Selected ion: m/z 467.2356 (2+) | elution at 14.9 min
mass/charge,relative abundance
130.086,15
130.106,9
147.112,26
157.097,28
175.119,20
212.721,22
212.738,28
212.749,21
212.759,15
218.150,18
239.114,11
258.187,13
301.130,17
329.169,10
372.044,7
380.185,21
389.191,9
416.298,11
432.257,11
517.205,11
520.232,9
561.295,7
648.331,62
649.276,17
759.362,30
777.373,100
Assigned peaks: 147.112 = y1 +K | 432.257 = y3 +RE | 561.295 = y4 +E | 648.331 = y5 +S | 777.373 = y6 +E | 389.191 = y6 2+ | 157.097 = b2 +GV | 130.086 = y1-NH3 | 759.362 = y6-H2O | 380.185 = y6-H2O 2+
Putative peptide: GVESEREK
Match probability: 99%
Modifications: none
Calculated monoisotopic mass: 932.4563 Da
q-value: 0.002
Protein: Apoptotic chromatin condensation inducer in the nucleus (Acin1, Q9JIX8)
Residues: 518-525
Species: Mus musculus
Measured neutral mass: 932.457 Da
Order taken from the database: G1-V2, R6-E7

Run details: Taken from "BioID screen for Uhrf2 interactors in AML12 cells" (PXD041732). Organism: Mus musculus. Experimental condition: strain: AML12; material: hepatocyte cell line cells; genotype: doxycycline-inducible Uhrf2-BioID; treatment: doxycycline + MG-132; dose: doxycycline 10 ug/ml, MG-132 5 uM; medium: DMEM, 10% FBS, 1% penicillin/streptomycin, 50 uM biotin; extract: streptavidin pull-down of biotinylated proteins. Enzyme: trypsin. MS used: Q Exactive HF.